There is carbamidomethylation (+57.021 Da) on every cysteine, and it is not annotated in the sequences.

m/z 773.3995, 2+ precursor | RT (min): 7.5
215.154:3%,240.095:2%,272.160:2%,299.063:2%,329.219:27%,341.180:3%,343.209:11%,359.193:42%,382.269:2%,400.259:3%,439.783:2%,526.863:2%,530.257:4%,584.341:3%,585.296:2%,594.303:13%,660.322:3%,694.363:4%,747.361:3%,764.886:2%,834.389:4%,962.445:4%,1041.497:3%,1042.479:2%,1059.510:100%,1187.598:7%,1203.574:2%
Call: SAK(lac)KPQSSSTEPAR
Conf.: fairly confident
Not ruled out: none
Chemical formula: C63H108N20O25; Theoretical neutral mass: 1544.7794 Da; Protein match: Hepatoma-derived growth factor-related protein 2 (HDGFL2, Q7Z4V5); Protein positions: 412-425; Taxon: Homo sapiens; Precursor neutral mass: 1544.784 Da; Stretches of unproven order: S1-A2, S9-E11, P12-R14
Peaks accounted for:
y3 343.209
y6 660.322
y7 747.361
y8 834.389
y9 962.445
y10 1059.510
y10^2+ 530.257
y11 1187.598
y11^2+ 594.303
y12^2+ 694.363
b3 359.193
b5 584.341
b11 1203.574
y10-H2O 1041.497
y10-NH3 1042.479
y11-H2O^2+ 585.296
b3-H2O 341.180
prec-NH3^2+ 764.886
int(AK(lac)) 272.160
int(K(lac)K) 329.219

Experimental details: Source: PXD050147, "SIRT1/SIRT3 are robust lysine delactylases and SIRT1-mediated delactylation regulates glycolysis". Species of origin: Homo sapiens. HepG2 cell lysates were digested in solution with trypsin. Peptides were enriched with pan anti-Kla or pan anti-Kac antibody beads in NETN buffer, eluted with 0.1% TFA, and analysed label-free on a Q Exactive HF. Digestion protease: trypsin. The measurements used Q Exactive HF as the mass spectrometer and HCD for fragmentation.